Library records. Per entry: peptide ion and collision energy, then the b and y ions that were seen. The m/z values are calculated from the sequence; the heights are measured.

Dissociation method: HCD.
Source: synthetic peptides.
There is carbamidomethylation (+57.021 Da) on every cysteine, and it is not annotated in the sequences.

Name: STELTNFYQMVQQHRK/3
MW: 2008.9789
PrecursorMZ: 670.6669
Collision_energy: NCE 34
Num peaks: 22
147.113 58 y1
189.087 76 b2
303.214 29 y2
318.130 43 b3
440.273 32 y3
463.753 10 y7^2
527.782 14 y8^2
532.261 8 b5
568.331 39 y4
609.314 50 y9^2
682.848 55 y10^2
696.390 86 y5
739.870 60 y11^2
790.394 100 y12^2
795.458 64 y6
846.936 48 y13^2
911.457 44 y14^2
926.499 77 y7
956.436 9 b8
1054.557 79 y8
1217.621 60 y9
1364.689 19 y10

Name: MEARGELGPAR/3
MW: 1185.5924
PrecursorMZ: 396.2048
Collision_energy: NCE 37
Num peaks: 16
172.108 12 y3^2
175.119 100 y1
200.619 2 y4^2
246.156 19 y2
261.090 6 b2
343.209 28 y3
400.230 70 y4
428.243 6 y8^2
463.762 65 y9^2
488.229 2 b4
513.314 41 y5
528.283 52 y10^2
545.250 4 b5
642.357 7 y6
674.293 14 b6
699.378 41 y7

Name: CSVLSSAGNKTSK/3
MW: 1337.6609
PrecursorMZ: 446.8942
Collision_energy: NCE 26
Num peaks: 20
147.113 7 y1
234.145 5 y2
248.070 24 b2
317.680 7 y6^2
335.193 6 y3
347.138 17 b3
353.198 11 y7^2
396.714 20 y8^2
440.230 74 y9^2
460.222 5 b4
463.287 4 y4
496.772 100 y10^2
546.306 71 y11^2
577.330 5 y5
589.822 46 y12^2
634.352 28 y6
705.389 15 y7
792.421 17 y8
879.453 27 y9
992.537 5 y10

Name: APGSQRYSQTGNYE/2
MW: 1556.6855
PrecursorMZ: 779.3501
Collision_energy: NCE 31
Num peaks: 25
148.060 12 y1
169.097 17 b2
226.119 10 b3
311.124 93 y2
313.151 7 b4
425.167 6 y3
482.188 4 y4
488.236 9 b9^2
538.760 14 b10^2
567.270 15 b11^2
583.236 16 y5
597.310 14 b6
624.292 100 b12^2
705.823 48 b13^2
743.831 57 y13^2
760.374 18 b7
847.406 23 b8
975.464 58 b9
1076.512 33 b10
1117.491 10 y9
1133.533 30 b11
1245.549 9 y10
1247.576 68 b12
1332.582 6 y11
1389.603 26 y12

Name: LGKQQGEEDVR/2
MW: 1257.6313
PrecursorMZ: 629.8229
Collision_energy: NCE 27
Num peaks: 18
175.119 17 y1
274.187 59 y2
299.208 34 b3
389.214 11 y3
427.266 61 b4
480.723 3 y8^2
518.257 16 y4
544.770 100 y9^2
555.325 27 b5
573.281 89 y10^2
647.299 7 y5
704.321 86 y6
741.389 8 b7
832.380 77 y7
870.432 5 b8
960.438 93 y8
985.458 35 b9
1084.527 8 b10

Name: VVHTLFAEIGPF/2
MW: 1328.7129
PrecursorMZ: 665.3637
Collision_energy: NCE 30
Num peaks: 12
166.086 6 y1
263.139 100 y2
320.160 47 y3
336.203 7 b3
433.245 6 y4
437.251 9 b4
550.335 12 b5
697.403 15 b6
768.440 15 b7
897.483 40 b8
1010.567 12 b9
1067.588 19 b10